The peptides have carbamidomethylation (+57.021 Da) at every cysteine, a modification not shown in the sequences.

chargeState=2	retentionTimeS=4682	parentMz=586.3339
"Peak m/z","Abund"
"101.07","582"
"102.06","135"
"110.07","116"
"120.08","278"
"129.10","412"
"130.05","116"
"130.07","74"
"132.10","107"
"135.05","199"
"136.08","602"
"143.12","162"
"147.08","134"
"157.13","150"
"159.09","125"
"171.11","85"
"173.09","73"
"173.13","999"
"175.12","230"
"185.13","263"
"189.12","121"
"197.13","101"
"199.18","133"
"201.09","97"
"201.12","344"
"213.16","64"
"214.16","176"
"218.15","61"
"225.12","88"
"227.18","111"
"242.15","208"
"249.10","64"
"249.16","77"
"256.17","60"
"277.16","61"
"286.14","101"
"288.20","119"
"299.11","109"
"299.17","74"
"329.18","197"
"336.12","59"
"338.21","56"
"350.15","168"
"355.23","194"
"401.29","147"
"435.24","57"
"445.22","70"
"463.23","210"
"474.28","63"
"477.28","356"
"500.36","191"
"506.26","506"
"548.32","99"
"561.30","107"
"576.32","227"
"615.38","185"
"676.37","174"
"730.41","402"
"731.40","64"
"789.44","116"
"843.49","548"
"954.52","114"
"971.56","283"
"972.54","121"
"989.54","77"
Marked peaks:
ion	m/z
y1 +R	175.12
y2 +I	288.20
y3 +I	401.29
y4 +V	500.36
y5 +D	615.38
y6 +D	730.41
y7 +L	843.49
y8 +Q	971.56
b2 +SL	201.12
b3 +Q	329.18
y8-NH3	954.52
y8-H2O++	477.28
a2	173.13
int. LQL	355.23
immonium Q	101.07
Possible peptides:
- SLQLDDVIIR, probability 90%
Modifications: none
Calculated monoisotopic mass: 1170.6608 Da
Precursor mass error: -6.5 ppm
Backbone bonds with an ion: 8 of 9
Observed mass: 1170.653 Da
Residues whose order the peaks leave open: S1-L2
Further peaks fit a co-eluting peptide: LAAELGIPFDK/2 at m/z 587.33, with b2 185.13, b3 256.17, y4 506.26, y6 676.37, y9 989.54

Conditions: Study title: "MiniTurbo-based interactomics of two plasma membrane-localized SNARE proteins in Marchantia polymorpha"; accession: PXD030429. The specimen is from Marchantia polymorpha. Proteolysis: trypsin. The instrument was Q Exactive, and the fragmentation method was HCD.